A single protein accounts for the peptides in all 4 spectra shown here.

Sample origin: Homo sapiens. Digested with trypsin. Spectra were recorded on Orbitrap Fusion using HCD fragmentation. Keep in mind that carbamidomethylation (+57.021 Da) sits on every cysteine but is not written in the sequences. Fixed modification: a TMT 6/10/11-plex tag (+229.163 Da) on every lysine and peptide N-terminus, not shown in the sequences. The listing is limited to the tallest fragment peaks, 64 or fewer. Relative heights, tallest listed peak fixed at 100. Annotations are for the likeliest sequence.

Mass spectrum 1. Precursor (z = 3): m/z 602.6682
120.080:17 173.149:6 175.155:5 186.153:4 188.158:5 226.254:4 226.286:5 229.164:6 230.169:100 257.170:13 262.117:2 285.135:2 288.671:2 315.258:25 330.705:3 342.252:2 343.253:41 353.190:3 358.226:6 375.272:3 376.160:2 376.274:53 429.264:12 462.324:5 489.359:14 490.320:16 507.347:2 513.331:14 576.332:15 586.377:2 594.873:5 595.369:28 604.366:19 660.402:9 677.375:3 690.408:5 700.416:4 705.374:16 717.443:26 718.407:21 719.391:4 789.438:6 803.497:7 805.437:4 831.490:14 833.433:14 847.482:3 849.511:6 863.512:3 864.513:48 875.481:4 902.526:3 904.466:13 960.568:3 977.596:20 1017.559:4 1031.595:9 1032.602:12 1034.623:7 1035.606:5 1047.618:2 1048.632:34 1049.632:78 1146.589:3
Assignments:
cleaved tag 230.17
y1+ 376.27
imm(F) 120.08
b4+ 705.37
b3+ 576.33
y2+ 513.33
b5+ 833.43
y2++ 257.17
b6+ 904.47
b2+ 429.26
y3+ 660.40
b1+ 358.23
y4+ 789.44
b7+ 1017.56
a5+ 805.44
y5+ 902.53
b8+ 1146.59
a4+ 677.38
y3++ 330.71
Top candidate: QAFEQALEFHK
Confidence: almost certain

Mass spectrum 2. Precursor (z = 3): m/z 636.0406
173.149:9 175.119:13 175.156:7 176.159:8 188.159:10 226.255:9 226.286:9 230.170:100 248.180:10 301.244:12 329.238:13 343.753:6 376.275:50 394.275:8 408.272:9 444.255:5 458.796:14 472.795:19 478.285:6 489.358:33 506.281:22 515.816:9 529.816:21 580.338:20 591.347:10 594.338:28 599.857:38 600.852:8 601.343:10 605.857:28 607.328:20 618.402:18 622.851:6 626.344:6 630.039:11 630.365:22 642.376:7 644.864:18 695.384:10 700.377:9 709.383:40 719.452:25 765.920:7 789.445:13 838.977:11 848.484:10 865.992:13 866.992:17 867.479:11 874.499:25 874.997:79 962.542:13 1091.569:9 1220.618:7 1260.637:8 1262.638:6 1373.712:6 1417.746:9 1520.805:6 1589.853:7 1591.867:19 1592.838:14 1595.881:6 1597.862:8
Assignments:
cleaved tag 230.17
y1+ 376.28
b8++ 709.38
y2+ 489.36
b6++ 594.34
y4+ 719.45
p-NH3+++ 630.37
b5++ 529.82
b4++ 472.80
b7++ 644.86
y3+ 618.40
y6+ 962.54
y9++ 789.45
b1+ 329.24
a1+ 301.24
p-H2O+++ 630.04
y5+ 848.48
y7+ 1091.57
b8-H2O++ 700.38
b3++ 408.27
b8+ 1417.75
b9++ 765.92
y8+ 1220.62
b2++ 343.75
Top candidate: VKEENETEIK
Confidence: almost certain

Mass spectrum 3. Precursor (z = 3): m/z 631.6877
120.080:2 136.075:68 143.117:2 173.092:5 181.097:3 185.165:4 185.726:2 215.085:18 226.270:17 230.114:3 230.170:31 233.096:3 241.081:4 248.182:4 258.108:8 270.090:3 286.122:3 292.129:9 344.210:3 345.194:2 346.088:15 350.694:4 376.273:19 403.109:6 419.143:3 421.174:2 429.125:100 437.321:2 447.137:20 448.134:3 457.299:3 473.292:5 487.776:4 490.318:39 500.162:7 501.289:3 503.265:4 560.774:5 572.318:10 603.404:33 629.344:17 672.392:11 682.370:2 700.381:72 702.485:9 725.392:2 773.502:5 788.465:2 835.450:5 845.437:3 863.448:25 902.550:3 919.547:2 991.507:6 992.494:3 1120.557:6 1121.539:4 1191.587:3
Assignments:
b5+ 700.38
imm(Y) 136.08
y2+ 490.32
y3+ 603.40
cleaved tag 230.17
b6+ 863.45
y1+ 376.27
b4+ 629.34
a5+ 672.39
b3+ 572.32
y4+ 702.49
internal YQ 292.13
internal QE 258.11
b7+ 991.51
b8+ 1120.56
y5+ 773.50
a6+ 835.45
y2-NH3+ 473.29
b2+ 457.30
y6+ 902.55
b1+ 344.21
b9+ 1191.59
internal QE-CO 230.11
b6-H2O+ 845.44
b5-H2O+ 682.37
internal YQE 421.17
Top candidate: NLDGAYQEAVINK
Confidence: almost certain

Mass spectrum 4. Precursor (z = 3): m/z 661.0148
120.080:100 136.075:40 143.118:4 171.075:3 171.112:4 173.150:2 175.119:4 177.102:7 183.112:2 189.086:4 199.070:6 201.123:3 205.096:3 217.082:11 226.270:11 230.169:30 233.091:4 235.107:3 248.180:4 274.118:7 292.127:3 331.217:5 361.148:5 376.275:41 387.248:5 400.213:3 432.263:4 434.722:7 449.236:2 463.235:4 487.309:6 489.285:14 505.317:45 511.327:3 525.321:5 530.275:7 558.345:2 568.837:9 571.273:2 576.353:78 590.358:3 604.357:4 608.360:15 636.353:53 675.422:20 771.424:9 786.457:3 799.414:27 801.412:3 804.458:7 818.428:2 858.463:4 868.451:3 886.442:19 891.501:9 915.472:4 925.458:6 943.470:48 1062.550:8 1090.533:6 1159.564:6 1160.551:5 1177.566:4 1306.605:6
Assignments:
imm(F) 120.08
y3+ 576.35
b4+ 636.35
b7+ 943.47
y2+ 505.32
y1+ 376.28
imm(Y) 136.08
cleaved tag 230.17
b5+ 799.41
y4+ 675.42
b6+ 886.44
a4+ 608.36
b3+ 489.29
internal SE 217.08
a5+ 771.42
y6+ 891.50
internal SGF-H2O 274.12
internal GF-CO 177.10
y5+ 804.46
b8+ 1090.53
b9-H2O+ 1159.56
b7-H2O+ 925.46
y2-H2O+ 487.31
b10+ 1306.61
internal SE-H2O 199.07
b1+ 331.22
internal SE-CO 189.09
b2+ 432.26
internal VA 171.11
b9+ 1177.57
internal VA-CO 143.12
a7+ 915.47
y5-H2O+ 786.46
internal FS 235.11
internal SGF 292.13
internal GF 205.10
y3-H2O+ 558.35
Top candidate: TTGFYSGFSEVAEK
Confidence: almost certain

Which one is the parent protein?
AT-rich interactive domain-containing protein 4B (ARID4B, Q4LE39).

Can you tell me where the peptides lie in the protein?
NLDGAYQEAVINK (70-82), QAFEQALEFHK (247-257), VKEENETEIK (428-437), TTGFYSGFSEVAEK (891-904).

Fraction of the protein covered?
48 of 1312 residues covered (4%).